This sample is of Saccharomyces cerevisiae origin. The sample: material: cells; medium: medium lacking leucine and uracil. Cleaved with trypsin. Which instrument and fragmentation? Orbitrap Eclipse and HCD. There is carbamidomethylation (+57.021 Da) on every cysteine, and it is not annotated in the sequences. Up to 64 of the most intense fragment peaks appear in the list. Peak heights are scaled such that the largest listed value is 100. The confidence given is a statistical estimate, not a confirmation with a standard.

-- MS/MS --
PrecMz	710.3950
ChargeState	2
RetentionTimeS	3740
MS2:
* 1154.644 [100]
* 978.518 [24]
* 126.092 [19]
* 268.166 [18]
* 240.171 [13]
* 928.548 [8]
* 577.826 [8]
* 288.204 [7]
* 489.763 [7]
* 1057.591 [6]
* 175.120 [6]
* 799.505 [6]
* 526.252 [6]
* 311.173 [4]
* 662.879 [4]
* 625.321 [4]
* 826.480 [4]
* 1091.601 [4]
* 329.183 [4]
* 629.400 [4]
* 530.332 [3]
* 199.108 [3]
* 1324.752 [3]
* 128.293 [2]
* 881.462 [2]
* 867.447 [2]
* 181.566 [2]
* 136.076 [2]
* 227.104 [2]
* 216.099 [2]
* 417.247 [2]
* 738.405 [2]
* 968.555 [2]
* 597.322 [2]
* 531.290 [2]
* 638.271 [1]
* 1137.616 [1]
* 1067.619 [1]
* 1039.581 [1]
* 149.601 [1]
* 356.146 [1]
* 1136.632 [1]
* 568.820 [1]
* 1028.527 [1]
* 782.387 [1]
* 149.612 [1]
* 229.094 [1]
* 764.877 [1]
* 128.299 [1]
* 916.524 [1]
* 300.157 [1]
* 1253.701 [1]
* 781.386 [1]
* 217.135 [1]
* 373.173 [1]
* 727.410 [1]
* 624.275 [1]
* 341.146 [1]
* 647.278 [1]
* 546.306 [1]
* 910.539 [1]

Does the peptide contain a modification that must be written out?
Yes, this peptide has acetylation on K6.

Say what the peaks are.
175.120 is y1 | 597.322 is y4 | 881.462 is y6 | 978.518 is y7 | 489.763 is y7++ | 1091.601 is y8 | 546.306 is y8++ | 329.183 is b3 | 311.173 is b3-H2O | 126.092 is immonium K(ac)-NH3

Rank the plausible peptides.
ISQLPK[+42.0106]NFFQR
Confidence: very strong, 99%

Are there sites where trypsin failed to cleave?
No.

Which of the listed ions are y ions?
y1, y4, y6, y7 and y8.